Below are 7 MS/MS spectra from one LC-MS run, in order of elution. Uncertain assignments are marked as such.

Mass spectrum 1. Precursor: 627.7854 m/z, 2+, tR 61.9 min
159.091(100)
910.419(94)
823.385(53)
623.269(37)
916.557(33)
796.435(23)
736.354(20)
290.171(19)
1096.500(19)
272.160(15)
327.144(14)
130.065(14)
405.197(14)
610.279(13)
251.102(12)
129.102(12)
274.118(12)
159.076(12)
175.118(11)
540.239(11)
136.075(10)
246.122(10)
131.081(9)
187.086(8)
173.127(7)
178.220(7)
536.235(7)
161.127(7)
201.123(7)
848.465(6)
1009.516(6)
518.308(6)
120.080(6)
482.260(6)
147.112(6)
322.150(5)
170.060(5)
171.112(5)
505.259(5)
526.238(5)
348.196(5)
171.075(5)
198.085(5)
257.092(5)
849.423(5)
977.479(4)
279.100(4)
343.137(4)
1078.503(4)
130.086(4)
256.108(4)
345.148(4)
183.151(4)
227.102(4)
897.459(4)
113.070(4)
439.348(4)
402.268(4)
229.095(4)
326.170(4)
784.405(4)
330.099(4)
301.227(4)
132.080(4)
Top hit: ASWSSLSMDE[Methyl]K
Confidence: 90%
Close rivals: none
Backbone bonds with an ion: 9 of 10
Organism: Homo sapiens
What each peak is:
129.102: y1-18
130.086: y1-17
131.081: a2
147.112: y1
159.076: b2
159.091: imm. W
173.127: internal-SL-28
201.123: internal-SL
246.122: internal-SW-28
256.108: internal-SW-18
272.160: y2-18
274.118: internal-SW
290.171: y2
327.144: b3-18
405.197: y3
536.235: y4
540.239: y9-17^2+
623.269: y5
736.354: y6
823.385: y7
910.419: y8
1096.500: y9

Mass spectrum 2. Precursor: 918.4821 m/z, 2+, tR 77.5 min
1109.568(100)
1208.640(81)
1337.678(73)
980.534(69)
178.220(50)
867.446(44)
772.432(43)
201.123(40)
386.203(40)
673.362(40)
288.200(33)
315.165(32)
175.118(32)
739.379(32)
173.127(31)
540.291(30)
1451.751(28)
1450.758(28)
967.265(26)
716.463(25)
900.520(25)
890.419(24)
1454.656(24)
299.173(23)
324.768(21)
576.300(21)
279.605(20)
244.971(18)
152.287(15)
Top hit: TVNALEVELQAQHN[Deamidated]LR
Confidence: 95%
Close rivals: none
Backbone bonds with an ion: 12 of 15
What each peak is:
173.127: a2
175.118: y1
201.123: b2
288.200: y2
299.173: internal-NAL
315.165: b3
386.203: b4
540.291: y4
739.379: y6
867.446: y7
980.534: y8
1109.568: y9
1208.640: y10
1337.678: y11
1450.758: y12
1451.751: y12 isotope

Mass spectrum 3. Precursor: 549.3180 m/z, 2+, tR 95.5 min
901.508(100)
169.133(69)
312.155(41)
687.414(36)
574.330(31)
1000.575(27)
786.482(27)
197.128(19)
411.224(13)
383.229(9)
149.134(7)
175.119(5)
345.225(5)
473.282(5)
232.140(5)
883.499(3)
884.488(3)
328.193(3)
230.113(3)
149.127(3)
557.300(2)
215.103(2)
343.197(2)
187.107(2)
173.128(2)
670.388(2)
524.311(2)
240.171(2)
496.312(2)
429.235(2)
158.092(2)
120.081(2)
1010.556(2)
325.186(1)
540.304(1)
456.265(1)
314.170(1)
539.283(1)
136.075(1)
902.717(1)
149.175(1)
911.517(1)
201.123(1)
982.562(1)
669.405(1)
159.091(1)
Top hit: PVDVLTQIGR
Confidence: 99%
Close rivals: none
Backbone bonds with an ion: 9 of 9
Organism: Homo sapiens
What each peak is:
158.092: y1-17
169.133: a2
175.119: y1
187.107: internal-VD-28
197.128: b2
215.103: internal-VD
230.113: internal-TQ
232.140: y2
312.155: b3
314.170: internal-VDV
325.186: internal-LTQ-18
343.197: internal-LTQ
345.225: y3
383.229: a4
411.224: b4
429.235: internal-DVLT
473.282: y4
496.312: a5
524.311: b5
557.300: y5-17
574.330: y5
669.405: y6-18
670.388: y6-17
687.414: y6
786.482: y7
883.499: y8-18
884.488: y8-17
901.508: y8
982.562: y9-18
1000.575: y9

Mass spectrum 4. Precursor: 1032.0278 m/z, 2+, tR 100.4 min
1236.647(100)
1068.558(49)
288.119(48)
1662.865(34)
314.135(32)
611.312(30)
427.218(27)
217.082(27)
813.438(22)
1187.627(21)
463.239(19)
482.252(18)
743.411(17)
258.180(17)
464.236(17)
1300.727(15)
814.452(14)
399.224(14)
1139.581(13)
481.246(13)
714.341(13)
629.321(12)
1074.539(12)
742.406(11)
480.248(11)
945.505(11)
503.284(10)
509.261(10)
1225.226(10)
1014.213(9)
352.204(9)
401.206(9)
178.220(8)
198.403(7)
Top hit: unidentified

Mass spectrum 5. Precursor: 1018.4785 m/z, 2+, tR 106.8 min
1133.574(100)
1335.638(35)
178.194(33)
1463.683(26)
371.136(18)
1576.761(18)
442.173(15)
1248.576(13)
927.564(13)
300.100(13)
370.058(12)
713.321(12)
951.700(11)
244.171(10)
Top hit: EGMAALQSDPWQQE[Methyl]LYR
Confidence: 25%
Close rivals: EGMAALQSDPWQQELYR[Methyl] (confidence 10%); anything else (confidence 65%)
What each peak is (best match):
300.100: b3-18
371.136: b4-18
442.173: b5-18
1133.574: y8
1248.576: y9
1335.638: y10
1463.683: y11
1576.761: y12

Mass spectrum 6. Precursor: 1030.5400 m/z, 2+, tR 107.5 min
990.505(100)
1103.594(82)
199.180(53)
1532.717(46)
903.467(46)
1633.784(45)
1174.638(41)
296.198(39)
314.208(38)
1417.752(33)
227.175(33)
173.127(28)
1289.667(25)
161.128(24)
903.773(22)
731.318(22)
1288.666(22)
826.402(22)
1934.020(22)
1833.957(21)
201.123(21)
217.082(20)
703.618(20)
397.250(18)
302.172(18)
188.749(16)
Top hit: LISLTDENALSGNE[Methyl]ELTVK
Confidence: 40%
Close rivals: LISLTDENALSGNEE[Methyl]LTVK (confidence 40%); anything else (confidence 20%)
Organism: Homo sapiens
What each peak is (best match):
173.127: internal-IS-28
199.180: a2
201.123: internal-IS
217.082: internal-TD
227.175: b2
296.198: b3-18
302.172: internal-SLT
314.208: b3
903.467: y8
990.505: y9
1103.594: y10
1174.638: y11
1288.666: y12
1289.667: y12 isotope
1532.717: y14
1633.784: y15

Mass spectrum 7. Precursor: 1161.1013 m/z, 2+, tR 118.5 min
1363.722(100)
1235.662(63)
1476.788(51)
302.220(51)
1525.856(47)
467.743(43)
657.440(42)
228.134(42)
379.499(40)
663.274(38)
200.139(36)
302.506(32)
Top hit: QVVSSSEQLQSYQAEIIELR[Methyl]
Confidence: 30%
Close rivals: QVVSSSEQLQSYQAEIIE[Methyl]LR (confidence 5%); anything else (confidence 65%)
What each peak is (best match):
200.139: a2
228.134: b2
302.220: y2
657.440: y5
1235.662: y10
1363.722: y11
1476.788: y12

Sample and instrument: Organism(s): Homo sapiens. Recorded for this sample: material: retinal pigment epithelium, organelle-enriched fraction; clinical group: no AMD (Minnesota Grading System stage 1). The proteins had been digested by trypsin. Instrument for these spectra: Orbitrap Fusion Lumos.